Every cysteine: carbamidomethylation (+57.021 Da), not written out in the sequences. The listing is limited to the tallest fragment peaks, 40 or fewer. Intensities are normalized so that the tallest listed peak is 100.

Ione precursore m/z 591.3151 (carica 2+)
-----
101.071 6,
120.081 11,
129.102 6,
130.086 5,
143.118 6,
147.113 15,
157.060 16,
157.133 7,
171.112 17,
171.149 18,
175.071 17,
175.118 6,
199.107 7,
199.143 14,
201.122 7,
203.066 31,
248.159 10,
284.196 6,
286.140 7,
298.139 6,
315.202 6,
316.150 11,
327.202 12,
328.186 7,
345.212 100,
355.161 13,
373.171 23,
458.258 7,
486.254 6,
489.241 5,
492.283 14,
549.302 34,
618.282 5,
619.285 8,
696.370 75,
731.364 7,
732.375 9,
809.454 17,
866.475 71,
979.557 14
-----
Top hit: SDLGLFGFPTK (99%)
Modified residues: none | Formula: C56H84N12O16 | Cleavages seen: 9 of 10 | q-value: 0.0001 | Source protein: DUF1995 domain-containing protein (AXG93_773s1730, A0A176WC18) | Position in protein: 263-273 | Protein's organism: Marchantia polymorpha | Order not shown by the fragments: S1-D2
Matched peaks: 147.113 [y1+] | 248.159 [y2+] | 345.212 [y3+] | 492.283 [y4+] | 549.302 [y5+] | 696.370 [y6+] | 809.454 [y7+] | 866.475 [y8+] | 979.557 [y9+] | 203.066 [b2+] | 316.150 [b3+] | 373.171 [b4+] | 486.254 [b5+] | 129.102 [y1-H2O+] | 130.086 [y1-NH3+] | 327.202 [y3-H2O+] | 328.186 [y3-NH3+] | 298.139 [b3-H2O+] | 355.161 [b4-H2O+] | 175.071 [a2+] | 458.258 [a5+] | 143.118 [int LG-CO] | 171.112 [int LG] | 199.107 [int PT] | 284.196 [int LGL] | 286.140 [int DLG] | 120.081 [imm(F)]

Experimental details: In terms of species, the sample is from Marchantia polymorpha. Sample details: run type: fraction series; material: thallus with rhizoids; pooled conditions: Tak-1, Tak-2, Mpfer-1, Mpmri-1; extract: strong cation exchange fractionation; fraction: SCX fraction 6. The peptides result from digestion with trypsin. Acquired on Q Exactive Plus with HCD.